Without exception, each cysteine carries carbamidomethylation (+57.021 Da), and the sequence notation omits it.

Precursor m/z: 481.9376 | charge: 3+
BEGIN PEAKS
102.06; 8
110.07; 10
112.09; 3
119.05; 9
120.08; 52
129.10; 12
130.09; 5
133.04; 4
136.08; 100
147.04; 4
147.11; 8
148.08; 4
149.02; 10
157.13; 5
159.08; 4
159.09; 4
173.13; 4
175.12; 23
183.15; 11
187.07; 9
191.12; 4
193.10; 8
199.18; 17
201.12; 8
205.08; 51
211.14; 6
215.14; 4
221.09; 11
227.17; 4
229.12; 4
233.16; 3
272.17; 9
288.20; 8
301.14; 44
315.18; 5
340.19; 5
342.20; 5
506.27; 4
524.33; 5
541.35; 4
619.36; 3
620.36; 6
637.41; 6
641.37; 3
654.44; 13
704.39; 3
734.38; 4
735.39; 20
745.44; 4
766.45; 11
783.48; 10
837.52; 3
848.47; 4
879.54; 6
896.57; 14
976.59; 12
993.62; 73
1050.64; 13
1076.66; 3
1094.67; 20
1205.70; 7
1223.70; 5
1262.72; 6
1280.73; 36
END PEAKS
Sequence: YGETPLELIRPR 0.99
Error: +1.9 ppm; Backbone bonds with an ion: 10 of 11; Observed mass: 1442.791 Da
Peaks accounted for: immonium E = 102.06; immonium R-NH3 = 112.09; immonium Y = 136.08; GE-CO internal = 159.08; y1 = 175.12; PL-CO internal = 183.15; GE internal = 187.07; a2 = 193.10; LI-CO internal = 199.18; PL internal = 211.14; b2 = 221.09; LI internal = 227.17; y2 = 272.17; PLE internal = 340.19; y4-NH3 = 524.33; y4 = 541.35; y5-NH3 = 637.41; y5 = 654.44; y6-NH3 = 766.45; y6 = 783.48; y7-NH3 = 879.54; y7 = 896.57; y8-NH3 = 976.59; y8 = 993.62; y9-H2O = 1076.66; y9 = 1094.67; y10-H2O = 1205.70; y10 = 1223.70; y11-H2O = 1262.72; y11 = 1280.73

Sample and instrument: The sample derives from Schistosoma mansoni. Conditions of this sample: material: male posterior third (back end); time: adult, 45 days after mouse infection; sex: male. Digestion protease: trypsin.